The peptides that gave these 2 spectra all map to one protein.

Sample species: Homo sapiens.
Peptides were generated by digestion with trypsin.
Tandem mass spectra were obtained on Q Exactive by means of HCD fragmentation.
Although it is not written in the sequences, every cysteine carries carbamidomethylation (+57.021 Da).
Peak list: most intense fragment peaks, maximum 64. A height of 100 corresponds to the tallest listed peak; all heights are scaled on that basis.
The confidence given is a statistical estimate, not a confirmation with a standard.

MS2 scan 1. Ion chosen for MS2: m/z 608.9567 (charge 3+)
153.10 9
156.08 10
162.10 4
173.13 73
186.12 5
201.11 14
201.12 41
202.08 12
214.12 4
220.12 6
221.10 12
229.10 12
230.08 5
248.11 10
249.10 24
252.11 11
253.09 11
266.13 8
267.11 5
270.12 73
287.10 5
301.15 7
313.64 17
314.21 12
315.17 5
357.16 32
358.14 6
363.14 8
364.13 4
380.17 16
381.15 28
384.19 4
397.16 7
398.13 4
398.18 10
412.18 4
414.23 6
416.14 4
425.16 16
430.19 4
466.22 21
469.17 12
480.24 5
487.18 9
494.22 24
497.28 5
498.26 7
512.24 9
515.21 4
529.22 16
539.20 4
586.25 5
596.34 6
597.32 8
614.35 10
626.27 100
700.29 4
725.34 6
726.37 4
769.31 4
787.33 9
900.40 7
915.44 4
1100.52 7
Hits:
1. SLLSNVEGDNAVPMQHN (99%)
Peak labels: 173.13 (a2); 186.12 (NV-CO internal); 201.11 (PM-CO internal); 201.12 (b2); 202.08 (SN internal); 214.12 (NV internal); 229.10 (PM internal); 230.08 (DN internal); 252.11 (y2-H2O); 253.09 (y2-NH3); 266.13 (QH internal); 270.12 (y2); 287.10 (GDN internal); 301.15 (SNV internal); 313.64 (y5 2+); 314.21 (b3); 315.17 (LSN internal); 357.16 (PMQ internal); 358.14 (GDNA internal); 380.17 (y3-H2O); 381.15 (y3-NH3); 397.16 (MQH internal); 398.18 (y3); 414.23 (LSNV internal); 416.14 (EGDN internal); 430.19 (SNVE internal); 494.22 (PMQH internal); 497.28 (b5-H2O); 498.26 (b5-NH3); 529.22 (y4); 596.34 (b6-H2O); 597.32 (b6-NH3); 614.35 (b6); 626.27 (y5); 725.34 (y6); 726.37 (b7-NH3); 915.44 (b9); 1100.52 (b11)

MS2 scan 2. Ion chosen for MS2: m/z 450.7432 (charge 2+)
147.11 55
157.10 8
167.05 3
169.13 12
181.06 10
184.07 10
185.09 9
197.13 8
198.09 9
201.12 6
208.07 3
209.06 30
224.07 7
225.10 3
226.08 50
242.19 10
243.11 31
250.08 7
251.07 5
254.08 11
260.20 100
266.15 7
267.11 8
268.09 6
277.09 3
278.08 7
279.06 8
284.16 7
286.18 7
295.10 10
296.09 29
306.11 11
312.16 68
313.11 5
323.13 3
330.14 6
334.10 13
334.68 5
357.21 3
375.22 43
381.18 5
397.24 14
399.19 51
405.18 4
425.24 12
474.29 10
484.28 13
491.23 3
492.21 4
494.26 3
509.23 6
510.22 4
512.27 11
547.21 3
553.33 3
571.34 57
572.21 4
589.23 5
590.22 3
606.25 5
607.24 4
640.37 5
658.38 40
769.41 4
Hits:
1. NQSPVDIK (99%)
Peak labels: 147.11 (y1); 157.10 (SP-CO internal); 169.13 (PV-CO internal); 185.09 (SP internal); 197.13 (PV internal); 225.10 (b2-H2O); 226.08 (b2-NH3); 242.19 (y2-H2O); 243.11 (b2); 260.20 (y2); 266.15 (SPV-H2O internal); 284.16 (SPV internal); 286.18 (y5 2+); 312.16 (PVD internal); 313.11 (b3-NH3); 330.14 (b3); 357.21 (y3-H2O); 375.22 (y3); 399.19 (SPVD internal); 425.24 (PVDI internal); 474.29 (y4); 509.23 (b5-NH3); 553.33 (y5-H2O); 571.34 (y5); 640.37 (y6-H2O); 658.38 (y6); 769.41 (y7-NH3)

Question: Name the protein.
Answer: Carbonic anhydrase 1 (CA1, P00915).

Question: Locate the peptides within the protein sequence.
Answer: NQSPVDIK (28-35), SLLSNVEGDNAVPMQHN (229-245).

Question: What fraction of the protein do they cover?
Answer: 10% of the protein: 25 of 261 residues.